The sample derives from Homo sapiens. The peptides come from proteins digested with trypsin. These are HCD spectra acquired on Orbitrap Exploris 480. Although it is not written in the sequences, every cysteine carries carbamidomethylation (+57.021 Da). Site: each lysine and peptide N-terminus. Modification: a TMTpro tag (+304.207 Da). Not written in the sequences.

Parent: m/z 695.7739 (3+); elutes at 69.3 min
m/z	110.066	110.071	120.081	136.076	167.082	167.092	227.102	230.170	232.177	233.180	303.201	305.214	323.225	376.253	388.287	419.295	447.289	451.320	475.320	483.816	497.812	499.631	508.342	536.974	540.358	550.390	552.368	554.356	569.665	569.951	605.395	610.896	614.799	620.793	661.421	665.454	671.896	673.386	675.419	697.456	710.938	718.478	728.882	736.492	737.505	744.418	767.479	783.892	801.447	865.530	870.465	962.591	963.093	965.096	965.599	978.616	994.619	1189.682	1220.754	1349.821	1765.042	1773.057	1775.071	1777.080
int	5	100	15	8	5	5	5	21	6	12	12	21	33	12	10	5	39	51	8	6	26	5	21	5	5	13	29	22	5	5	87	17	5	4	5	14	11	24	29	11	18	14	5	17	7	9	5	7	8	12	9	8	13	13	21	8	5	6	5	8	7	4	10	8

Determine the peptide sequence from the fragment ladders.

Precursor: m/z 695.7739; charge: 3+; neutral mass: 2084.300 Da.

y series, C-terminal residue first, counted from water plus a proton (19.018):
y1 451.320: +432.302 = K(+304.21)
y2 552.368: +101.048 = T
y3 665.454: +113.086 = L/I
y4 736.492: +71.038 = A
y5 865.530: +129.038 = E
y6 978.616: +113.086 = L/I
y8 1220.754: +242.138 = possibly E + L/I (order not shown)
Spacing between the final y ion and MH+: 864.55 = possibly K(+304.21) + Q, after taking off the terminal +304.21 (order not shown)

b-ion series, N-terminus onward, starting at 1.007 (a proton):
b(n) 994.619: +993.612 = an unassigned stretch
b(n) 1349.821: +355.202 = an unassigned stretch

Between the cleavages of b 994.619 and y 1220.754, by the precursor mass: 129.06 = E
Between the cleavages of b 994.619 and y 978.616, by the precursor mass: 113.08 = L/I

So far the sequence reads {864.55}ELLEALTK, with masses in place of the unread parts. Mass does not tell L from I, so L stands for either.

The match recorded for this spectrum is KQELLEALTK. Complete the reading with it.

Gap 864.55 -> [+304.2071]-K[+304.2071]Q (864.568)
Its calculated mass is 2084.303 Da, and the precursor gives 2084.300.

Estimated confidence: 0.99
Explained peaks: 305.214 cleaved tag; 451.320 y1; 497.812 b3^2+; 552.368 y2; 554.356 b4^2+; 610.896 b5^2+; 665.454 y3; 675.419 b6^2+; 710.938 b7^2+; 718.478 y4-H2O; 736.492 y4; 767.479 b8^2+; 865.530 y5; 978.616 y6; 994.619 b3; 1220.754 y8; 1349.821 b6